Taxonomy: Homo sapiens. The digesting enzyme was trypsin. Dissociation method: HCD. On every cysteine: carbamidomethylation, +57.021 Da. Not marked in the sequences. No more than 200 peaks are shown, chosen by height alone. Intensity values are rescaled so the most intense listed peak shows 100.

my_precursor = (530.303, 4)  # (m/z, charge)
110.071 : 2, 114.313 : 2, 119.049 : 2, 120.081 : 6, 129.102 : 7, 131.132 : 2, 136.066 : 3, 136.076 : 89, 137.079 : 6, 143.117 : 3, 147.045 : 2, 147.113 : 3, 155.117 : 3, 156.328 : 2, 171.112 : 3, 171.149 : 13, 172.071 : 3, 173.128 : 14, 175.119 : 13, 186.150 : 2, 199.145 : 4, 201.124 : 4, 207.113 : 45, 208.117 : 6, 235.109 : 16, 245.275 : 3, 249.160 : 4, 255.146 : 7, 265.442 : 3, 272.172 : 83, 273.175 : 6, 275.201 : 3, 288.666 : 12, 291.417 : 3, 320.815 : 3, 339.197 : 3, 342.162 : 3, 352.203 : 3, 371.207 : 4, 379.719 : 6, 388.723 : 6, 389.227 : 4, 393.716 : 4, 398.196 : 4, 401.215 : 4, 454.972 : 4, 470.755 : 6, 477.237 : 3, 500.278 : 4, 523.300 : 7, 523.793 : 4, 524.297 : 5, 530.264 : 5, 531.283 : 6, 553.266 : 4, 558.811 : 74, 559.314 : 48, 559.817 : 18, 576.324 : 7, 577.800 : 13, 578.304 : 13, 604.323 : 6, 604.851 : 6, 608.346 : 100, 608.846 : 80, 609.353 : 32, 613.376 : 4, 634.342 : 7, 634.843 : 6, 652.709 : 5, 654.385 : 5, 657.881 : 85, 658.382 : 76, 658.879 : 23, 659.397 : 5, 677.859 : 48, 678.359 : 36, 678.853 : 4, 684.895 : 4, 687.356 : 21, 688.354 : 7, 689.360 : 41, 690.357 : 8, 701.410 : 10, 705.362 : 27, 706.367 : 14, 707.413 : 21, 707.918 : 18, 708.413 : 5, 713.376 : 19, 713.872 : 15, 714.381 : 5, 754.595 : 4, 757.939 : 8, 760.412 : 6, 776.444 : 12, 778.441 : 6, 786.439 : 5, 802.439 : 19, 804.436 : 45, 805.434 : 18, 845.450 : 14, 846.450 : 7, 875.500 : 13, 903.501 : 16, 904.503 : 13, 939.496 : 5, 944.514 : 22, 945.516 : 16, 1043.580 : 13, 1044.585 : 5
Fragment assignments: y(1) at 175.12 | y(2) at 272.17 | y(3) at 401.22 | y(4) at 500.28 | y(9)^2 at 558.81 | y(10)^2 at 608.35 | y(11)^2 at 657.88 | y(12)^2 at 707.41 | y(13)^2 at 757.94 | b(5) at 604.32 | b(6) at 705.36 | b(7) at 804.44 | b(8) at 903.50 | y(2)-NH3 at 255.15 | b(6)-H2O at 687.36 | b(7)-H2O^2 at 393.72 | a(5) at 576.32 | a(7) at 776.44 | int GL-CO at 143.12 | int GL at 171.11 | int VV-CO at 171.15 | int TV-CO at 173.13 | int VV at 199.15 | int TV at 201.12 | immonium F at 120.08 | immonium Y at 136.08 | immonium Y 13C at 137.08 | y(2) 13C at 273.18 | y(9)^2 13C at 559.31 | y(9)^2 13C2 at 559.82 | y(10)^2 13C at 608.85 | y(10)^2 13C2 at 609.35 | y(11)^2 13C at 658.38 | y(11)^2 13C2 at 658.88 | b(6)-H2O 13C at 688.35 | b(6) 13C at 706.37 | y(12)^2 13C at 707.92 | b(7) 13C at 805.43 | b(8) 13C at 904.50
First choice: YNRGLTVVVAFRELVEPR (0.99)
Modifications: none
Elemental formula: C96H156N28O26
Monoisotopic mass: 2117.1746 Da
Intensity explained: 63%
Bond coverage: 9 of 17
Stretches of unproven order: Y1-L5, A10-L14